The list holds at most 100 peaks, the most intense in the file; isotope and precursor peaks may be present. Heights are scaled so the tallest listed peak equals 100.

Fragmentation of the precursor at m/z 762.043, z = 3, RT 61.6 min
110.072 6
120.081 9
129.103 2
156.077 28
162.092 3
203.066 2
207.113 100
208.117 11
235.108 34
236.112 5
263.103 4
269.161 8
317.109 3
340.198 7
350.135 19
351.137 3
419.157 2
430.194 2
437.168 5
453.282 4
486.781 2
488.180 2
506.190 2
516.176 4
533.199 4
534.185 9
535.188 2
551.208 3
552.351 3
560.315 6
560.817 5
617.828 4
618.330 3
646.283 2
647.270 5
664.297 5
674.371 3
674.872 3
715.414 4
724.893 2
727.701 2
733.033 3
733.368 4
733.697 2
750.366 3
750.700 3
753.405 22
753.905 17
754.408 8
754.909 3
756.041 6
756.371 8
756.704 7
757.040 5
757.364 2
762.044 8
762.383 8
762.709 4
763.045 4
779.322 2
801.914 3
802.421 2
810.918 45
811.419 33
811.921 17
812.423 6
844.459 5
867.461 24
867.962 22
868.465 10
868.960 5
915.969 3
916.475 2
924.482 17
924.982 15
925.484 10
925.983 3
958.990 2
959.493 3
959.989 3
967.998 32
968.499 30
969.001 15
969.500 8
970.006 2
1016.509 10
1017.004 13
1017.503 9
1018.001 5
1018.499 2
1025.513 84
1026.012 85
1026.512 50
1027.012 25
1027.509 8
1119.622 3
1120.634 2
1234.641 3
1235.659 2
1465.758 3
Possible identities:
* SFDSNLDGTLDFKEYVIALH - 99%
Formula: C104H154N24O34 | Monoisotopic mass: 2283.1059 Da | Cleavages seen: 19 of 19 | Organism: Homo sapiens | Precursor neutral mass: 2283.107 Da
Fragment assignments: immonium H (110.07), immonium F (120.08), y1 (156.08), internal-DS (203.07), a2 (207.11), a2 13C (208.12), b2 (235.11), b2 13C (236.11), internal-FD (263.10), y2 (269.16), internal-DSN (317.11), y3 (340.20), b3 (350.14), b3 13C (351.14), b4-H2O (419.16), internal-DSNL (430.19), b4 (437.17), y4 (453.28), y8++ (486.78), b5-H2O (533.20), b5-NH3 (534.19), b5-NH3 13C (535.19), b5 (551.21), y5 (552.35), y9++ (560.32), y9++ 13C (560.82), y10++ (617.83), y10++ 13C (618.33), b6-H2O (646.28), b6-NH3 (647.27), b6 (664.30), y11++ (674.37), y11++ 13C (674.87), y6 (715.41), y12++ (724.89), y19+++ (733.03), y19+++ 13C (733.37), y19+++ 13C2 (733.70), y13++ (753.41), y13++ 13C (753.91), y13++ 13C2 (754.41), y13++ 13C3 (754.91), p-H2O+++ (756.04), p-H2O+++ 13C (756.37), p-H2O+++ 13C2 (756.70), p-H2O+++ 13C3 (757.04), p+++ (762.04), p+++ 13C (762.38), b7 (779.32), y14-H2O++ (801.91), y14-H2O++ 13C (802.42), y14++ (810.92), y14++ 13C (811.42), y14++ 13C2 (811.92), y14++ 13C3 (812.42), y7 (844.46), y15++ (867.46), y15++ 13C (867.96), y15++ 13C2 (868.47), y15++ 13C3 (868.96), y16-NH3++ (915.97), y16-NH3++ 13C (916.48), y16++ (924.48), y16++ 13C (924.98), y16++ 13C2 (925.48), y16++ 13C3 (925.98), y17-H2O++ (958.99), y17-NH3++ (959.49), y17-NH3++ 13C (959.99), y17++ (968.00), y17++ 13C (968.50), y17++ 13C2 (969.00), y17++ 13C3 (969.50), y18-H2O++ (1016.51), y18-H2O++ 13C (1017.00), y18-H2O++ 13C2 (1017.50), y18-H2O++ 13C3 (1018.00), y18++ (1025.51), y18++ 13C (1026.01), y18++ 13C2 (1026.51), y18++ 13C3 (1027.01), y9 (1119.62), y9 13C (1120.63), y10 (1234.64)

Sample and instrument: Taxonomy: Homo sapiens. Fragmentation | HCD.